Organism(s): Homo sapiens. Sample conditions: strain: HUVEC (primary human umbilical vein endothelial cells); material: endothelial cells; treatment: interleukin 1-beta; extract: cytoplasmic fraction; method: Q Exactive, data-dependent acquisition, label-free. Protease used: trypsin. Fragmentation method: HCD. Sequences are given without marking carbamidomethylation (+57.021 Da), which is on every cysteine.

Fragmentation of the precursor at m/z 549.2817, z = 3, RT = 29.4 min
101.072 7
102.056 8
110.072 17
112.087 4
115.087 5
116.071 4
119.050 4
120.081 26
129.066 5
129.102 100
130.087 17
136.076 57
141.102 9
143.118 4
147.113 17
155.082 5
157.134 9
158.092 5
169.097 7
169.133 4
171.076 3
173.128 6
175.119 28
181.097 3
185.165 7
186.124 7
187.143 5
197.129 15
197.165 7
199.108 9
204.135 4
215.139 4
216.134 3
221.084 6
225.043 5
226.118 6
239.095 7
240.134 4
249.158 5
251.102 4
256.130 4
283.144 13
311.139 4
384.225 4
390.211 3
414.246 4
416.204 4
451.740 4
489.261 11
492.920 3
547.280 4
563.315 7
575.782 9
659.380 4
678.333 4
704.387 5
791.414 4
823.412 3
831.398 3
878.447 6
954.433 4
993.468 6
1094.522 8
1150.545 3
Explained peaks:
175.119 → y1+
489.261 → y3+
704.387 → y5+
791.414 → y6+
878.447 → y7+
993.468 → y8+
1094.522 → y9+
158.092 → y1-NH3+
101.072 → imm(Q)
112.087 → imm(R-NH3)
120.081 → imm(F)
136.076 → imm(Y)
Leading candidate: KIYFTDSSSKWQR (confident)
Mods: none | Formula: C75H112N20O22 | Theoretical neutral mass: 1644.8260 Da | Backbone bonds with an ion: 7 of 12 | Taxon: Homo sapiens | Neutral mass: 1644.823 Da | Order not fixed by the main ion series: K1-F4, S9-K10, W11-Q12